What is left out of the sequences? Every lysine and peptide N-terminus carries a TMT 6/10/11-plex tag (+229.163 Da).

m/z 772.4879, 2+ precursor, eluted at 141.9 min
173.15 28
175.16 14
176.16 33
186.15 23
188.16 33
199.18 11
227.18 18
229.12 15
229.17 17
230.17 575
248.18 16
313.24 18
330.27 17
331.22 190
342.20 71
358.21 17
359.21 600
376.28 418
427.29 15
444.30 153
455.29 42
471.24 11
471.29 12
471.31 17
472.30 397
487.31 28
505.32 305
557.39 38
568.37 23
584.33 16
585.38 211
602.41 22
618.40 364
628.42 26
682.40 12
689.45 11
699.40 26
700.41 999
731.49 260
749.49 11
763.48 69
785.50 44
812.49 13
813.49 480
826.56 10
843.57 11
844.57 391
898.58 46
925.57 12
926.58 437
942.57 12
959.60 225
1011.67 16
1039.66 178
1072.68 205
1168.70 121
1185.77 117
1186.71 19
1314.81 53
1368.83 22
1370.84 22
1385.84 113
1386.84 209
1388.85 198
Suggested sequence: EILDLLLEK (prob. 0.99)
Modified residues: only the fixed ones
Error: -1.7 ppm
Matched intensity: 87%
Source protein: PH-sensitive chloride channel 1, isoform N (pHCl-1, M9PI70)
Location: 339-347
Protein's organism: Drosophila melanogaster
Measured neutral mass: 1542.961 Da
Peak assignments:
173.15 28 n/a
175.16 14 n/a
176.16 33 n/a
186.15 23 n/a
188.16 33 n/a
199.18 11 int(IL-CO)
227.18 18 int(IL)
229.12 15 int(LD)
229.17 17 n/a
230.17 575 cleaved tag
248.18 16 n/a
313.24 18 n/a
330.27 17 n/a
331.22 190 a1
342.20 71 int(ILD)
358.21 17 n/a
359.21 600 b1
376.28 418 y1
427.29 15 n/a
444.30 153 a2
455.29 42 int(ILDL)
471.24 11 n/a
471.29 12 y6-H2O^2
471.31 17 n/a
472.30 397 b2
487.31 28 y2-H2O
505.32 305 y2
557.39 38 a3
568.37 23 n/a
584.33 16 n/a
585.38 211 b3
602.41 22 n/a
618.40 364 y3
628.42 26 n/a
682.40 12 b4-H2O
689.45 11 n/a
699.40 26 n/a
700.41 999 b4
731.49 260 y4
749.49 11 n/a
763.48 69 p-H2O^2
785.50 44 a5
812.49 13 n/a
813.49 480 b5
826.56 10 y5-H2O
843.57 11 n/a
844.57 391 y5
898.58 46 a6
925.57 12 n/a
926.58 437 b6
942.57 12 y6-NH3
959.60 225 y6
1011.67 16 a7
1039.66 178 b7
1072.68 205 y7
1168.70 121 b8
1185.77 117 y8
1186.71 19 n/a
1314.81 53 n/a
1368.83 22 n/a
1370.84 22 n/a
1385.84 113 n/a
1386.84 209 n/a
1388.85 198 n/a

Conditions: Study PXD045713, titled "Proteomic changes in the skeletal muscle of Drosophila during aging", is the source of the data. organism=Drosophila melanogaster. Recorded for this sample: run type: fraction series; strain: w1118; material: thorax (skeletal muscle), male; mixed conditions: age 1 week and 8 weeks; fraction: 2. The protein sample was treated with trypsin for digestion. Fragment spectra were generated by HCD and measured on Orbitrap Fusion.